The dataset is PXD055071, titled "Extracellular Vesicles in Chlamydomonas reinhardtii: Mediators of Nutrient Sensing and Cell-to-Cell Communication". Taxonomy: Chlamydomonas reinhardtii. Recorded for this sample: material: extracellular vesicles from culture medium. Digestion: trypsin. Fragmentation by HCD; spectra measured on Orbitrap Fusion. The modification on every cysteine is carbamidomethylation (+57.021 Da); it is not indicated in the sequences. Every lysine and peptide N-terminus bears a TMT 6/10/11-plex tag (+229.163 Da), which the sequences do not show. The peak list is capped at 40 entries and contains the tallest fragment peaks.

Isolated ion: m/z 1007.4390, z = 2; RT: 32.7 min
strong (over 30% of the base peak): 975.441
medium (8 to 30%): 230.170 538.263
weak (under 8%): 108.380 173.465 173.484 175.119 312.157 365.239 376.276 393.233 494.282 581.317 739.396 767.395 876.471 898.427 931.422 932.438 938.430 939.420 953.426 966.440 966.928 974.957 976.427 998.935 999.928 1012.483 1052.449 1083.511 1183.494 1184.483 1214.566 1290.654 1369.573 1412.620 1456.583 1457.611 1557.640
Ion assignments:
mz,ion
975.441,p-CH4SO^2+
538.263,y4
230.170,cleaved tag
393.233,b1
175.119,y1
1083.511,b7
767.395,b4
581.317,b3
1412.620,b10-CH4SO
898.427,b5
1012.483,b6
1214.566,b8
1183.494,y10-CH4SO
365.239,a1
1052.449,y9-CH4SO
494.282,b2
1557.640,y13-CH4SO
739.396,a4
998.935,p-NH3^2+
1369.573,y11-CH4SO
Peptide call: YTSWMNAMM[+15.9949]DSFER
Reliability: 0.80
Alternative assignments: YTSWMNAM[+15.9949]MDSFER (confidence 0.20)